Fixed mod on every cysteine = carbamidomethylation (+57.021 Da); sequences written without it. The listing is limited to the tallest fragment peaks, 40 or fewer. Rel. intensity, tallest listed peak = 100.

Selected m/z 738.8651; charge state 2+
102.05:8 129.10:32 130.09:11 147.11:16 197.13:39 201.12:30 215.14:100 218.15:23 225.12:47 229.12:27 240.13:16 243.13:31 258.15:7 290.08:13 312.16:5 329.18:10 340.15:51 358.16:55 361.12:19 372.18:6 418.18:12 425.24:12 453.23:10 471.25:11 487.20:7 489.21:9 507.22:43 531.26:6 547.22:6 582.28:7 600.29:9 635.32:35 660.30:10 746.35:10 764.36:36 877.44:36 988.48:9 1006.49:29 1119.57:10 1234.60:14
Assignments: y1 = 147.11; y2 = 218.15; y4 = 507.22; y5 = 635.32; y6 = 764.36; y7 = 877.44; y8 = 1006.49; y9 = 1119.57; y10 = 1234.60; b2 = 243.13; b3 = 358.16; b4 = 471.25; b5 = 600.29; y1-H2O = 129.10; y1-NH3 = 130.09; y2-NH3 = 201.12; y3-H2O = 329.18; y4-H2O = 489.21; y6-H2O = 746.35; y8-H2O = 988.48; b2-H2O = 225.12; b3-H2O = 340.15; b4-H2O = 453.23; b5-H2O = 582.28; a1 = 102.05; a2 = 215.14; int LD = 229.12; int EK-H2O = 240.13; int EK = 258.15; int CE = 290.08; int CEA = 361.12; int EIE = 372.18; int EKC = 418.18; int IEKC = 531.26; int EKCE = 547.22
Top candidate: ELDLEIEKCEAK
How sure: very high
PTMs: only the fixed ones; Elemental formula: C62H105N15O24S; Precursor mass error: -1.4 ppm; Share of listed intensity explained: 92%; Cleavages seen: 9 of 11; Precursor neutral mass: 1475.716 Da; Residues the ladder does not order: E1-L2, C9-E10

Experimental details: Experimental condition: run type: standard. The experiment used HCD for fragmentation. Sample: chemically synthesised peptides.